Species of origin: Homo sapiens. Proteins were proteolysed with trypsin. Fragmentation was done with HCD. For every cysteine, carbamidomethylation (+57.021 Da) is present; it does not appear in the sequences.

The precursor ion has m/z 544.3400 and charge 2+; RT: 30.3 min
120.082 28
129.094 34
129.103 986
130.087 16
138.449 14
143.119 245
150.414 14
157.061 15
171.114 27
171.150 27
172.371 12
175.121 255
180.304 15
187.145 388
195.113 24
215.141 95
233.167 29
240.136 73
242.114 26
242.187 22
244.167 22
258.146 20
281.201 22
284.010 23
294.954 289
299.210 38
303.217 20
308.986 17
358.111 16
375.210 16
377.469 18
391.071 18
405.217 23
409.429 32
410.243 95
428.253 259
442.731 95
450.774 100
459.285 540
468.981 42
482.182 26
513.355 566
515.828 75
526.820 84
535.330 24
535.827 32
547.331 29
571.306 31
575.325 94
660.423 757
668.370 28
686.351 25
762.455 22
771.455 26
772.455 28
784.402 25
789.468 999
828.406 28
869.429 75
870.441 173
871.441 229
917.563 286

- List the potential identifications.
  * GLKEFPIKR, 99%

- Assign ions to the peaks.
  120.082: imm. F; 143.119: a2; 171.114: b2; 175.121: y1; 240.136: int KE-H2O; 242.187: int LK; 258.146: int KE; 281.201: b3-H2O; 299.210: b3; 303.217: y2; 405.217: int KEF; 410.243: b4-H2O; 428.253: b4; 450.774: y7-NH3^2; 459.285: y7^2; 513.355: y4; 515.828: y8^2; 535.330: precursor-H2O^2; 535.827: precursor-NH3^2; 547.331: a5; 575.325: b5; 660.423: y5; 771.455: y6-H2O; 789.468: y6; 917.563: y7

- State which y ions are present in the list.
  y1, y2, y4, y5, y6, y7 and y8.

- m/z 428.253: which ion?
  m/z 428.253 is b4: the first 4 residues (GLKE), charge 1+.

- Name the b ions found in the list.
  b2, b3, b4 and b5.

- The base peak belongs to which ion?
  The ion y6 accounts for m/z 789.468: the last 6 residues (EFPIKR), charge 1+.